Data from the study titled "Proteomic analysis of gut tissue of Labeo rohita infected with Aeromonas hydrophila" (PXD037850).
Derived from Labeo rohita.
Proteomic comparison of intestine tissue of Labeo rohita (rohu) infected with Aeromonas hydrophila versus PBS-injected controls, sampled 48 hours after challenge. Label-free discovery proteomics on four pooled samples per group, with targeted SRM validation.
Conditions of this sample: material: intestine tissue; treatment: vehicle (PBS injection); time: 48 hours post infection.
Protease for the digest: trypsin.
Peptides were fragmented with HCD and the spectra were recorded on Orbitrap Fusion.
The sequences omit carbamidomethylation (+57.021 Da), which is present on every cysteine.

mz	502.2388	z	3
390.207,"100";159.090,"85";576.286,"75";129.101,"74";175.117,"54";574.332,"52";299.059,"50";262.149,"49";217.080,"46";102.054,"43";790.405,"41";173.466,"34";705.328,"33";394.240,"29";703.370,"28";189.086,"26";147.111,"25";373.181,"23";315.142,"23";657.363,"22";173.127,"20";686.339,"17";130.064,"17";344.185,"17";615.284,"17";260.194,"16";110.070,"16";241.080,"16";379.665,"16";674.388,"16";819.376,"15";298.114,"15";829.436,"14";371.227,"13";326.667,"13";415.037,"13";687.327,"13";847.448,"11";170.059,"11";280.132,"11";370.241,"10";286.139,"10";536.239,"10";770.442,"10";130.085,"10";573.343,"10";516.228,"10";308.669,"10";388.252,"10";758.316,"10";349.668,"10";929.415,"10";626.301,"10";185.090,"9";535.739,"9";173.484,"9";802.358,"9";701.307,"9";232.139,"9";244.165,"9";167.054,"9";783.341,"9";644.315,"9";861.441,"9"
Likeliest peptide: VKEEEANEWQSR
Posterior probability: 98%
Theoretical neutral mass: 1503.6954 Da
Precursor mass error: -0.5 ppm
Organism: Labeo rohita
Measured neutral mass: 1503.695 Da
Order not shown by the fragments: V1-A6
Ion assignments: imm(E) (102.054); imm(W) (159.090); y1+ (175.117); y2+ (262.149); y4-NH3++ (280.132); y3-NH3+ (373.181); y3+ (390.207); internal KEEE (516.228); y4+ (576.286); b6+ (686.339); y5+ (705.328); b7-NH3+ (783.341); y6+ (819.376); b8+ (929.415)